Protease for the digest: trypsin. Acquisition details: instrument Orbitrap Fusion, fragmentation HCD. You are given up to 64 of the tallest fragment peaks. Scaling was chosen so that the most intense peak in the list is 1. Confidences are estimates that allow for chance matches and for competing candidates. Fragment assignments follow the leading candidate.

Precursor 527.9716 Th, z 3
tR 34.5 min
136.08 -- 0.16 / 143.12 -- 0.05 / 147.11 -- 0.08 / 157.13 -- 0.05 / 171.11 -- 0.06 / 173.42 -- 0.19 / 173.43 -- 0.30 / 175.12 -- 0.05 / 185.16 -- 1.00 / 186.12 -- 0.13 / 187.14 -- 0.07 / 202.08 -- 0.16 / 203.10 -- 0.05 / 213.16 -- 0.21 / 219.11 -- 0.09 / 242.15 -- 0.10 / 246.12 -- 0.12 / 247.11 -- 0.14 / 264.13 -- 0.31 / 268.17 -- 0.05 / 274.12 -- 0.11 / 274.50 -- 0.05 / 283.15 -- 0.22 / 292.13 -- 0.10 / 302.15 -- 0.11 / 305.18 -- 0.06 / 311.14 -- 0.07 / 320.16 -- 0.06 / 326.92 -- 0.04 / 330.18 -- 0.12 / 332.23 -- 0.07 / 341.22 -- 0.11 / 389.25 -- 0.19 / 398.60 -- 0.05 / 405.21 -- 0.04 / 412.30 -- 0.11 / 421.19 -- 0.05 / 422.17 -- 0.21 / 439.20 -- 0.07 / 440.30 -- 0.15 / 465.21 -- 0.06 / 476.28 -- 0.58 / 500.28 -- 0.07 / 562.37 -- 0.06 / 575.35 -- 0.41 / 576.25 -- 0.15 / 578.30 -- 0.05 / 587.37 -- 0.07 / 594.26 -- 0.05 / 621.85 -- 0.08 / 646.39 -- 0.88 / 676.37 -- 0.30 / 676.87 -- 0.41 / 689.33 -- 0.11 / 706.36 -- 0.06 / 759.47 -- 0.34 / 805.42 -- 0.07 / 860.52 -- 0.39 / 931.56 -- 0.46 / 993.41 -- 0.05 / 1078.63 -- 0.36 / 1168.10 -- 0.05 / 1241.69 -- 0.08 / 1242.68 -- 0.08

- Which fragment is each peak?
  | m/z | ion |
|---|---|
| 136.08 | imm. Y |
| 143.12 | internal AV-CO |
| 147.11 | y1 |
| 171.11 | internal AV |
| 185.16 | a2 |
| 186.12 | internal GK |
| 213.16 | b2 |
| 219.11 | internal FA |
| 242.15 | internal IQ |
| 264.13 | internal QY-CO |
| 283.15 | internal YF-CO |
| 292.13 | internal QY |
| 302.15 | internal FAT-H2O |
| 311.14 | internal YF |
| 320.16 | internal FAT |
| 330.18 | internal SGGK |
| 332.23 | y3 |
| 341.22 | b3 |
| 389.25 | y4 |
| 405.21 | internal IQY |
| 439.20 | internal QYF |
| 476.28 | y5 |
| 575.35 | y6 |
| 646.39 | y7 |
| 676.37 | y13-H2O^2 |
| 676.87 | y13-H2O^2 isotope |
| 759.47 | y8 |
| 805.42 | b7-H2O |
| 860.52 | y9 |
| 931.56 | y10 |
| 1078.63 | y11 |
| 1241.69 | y12 |

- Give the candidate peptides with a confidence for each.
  {"VIQYFATIAVSGGKK": "99%"}

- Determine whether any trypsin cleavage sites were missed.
  No cut occurred after K14, so the count is 1.

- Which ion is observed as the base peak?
  Ion: a2. m/z: 185.16. Corresponds to the first 2 residues (VI), charge 1+, minus CO.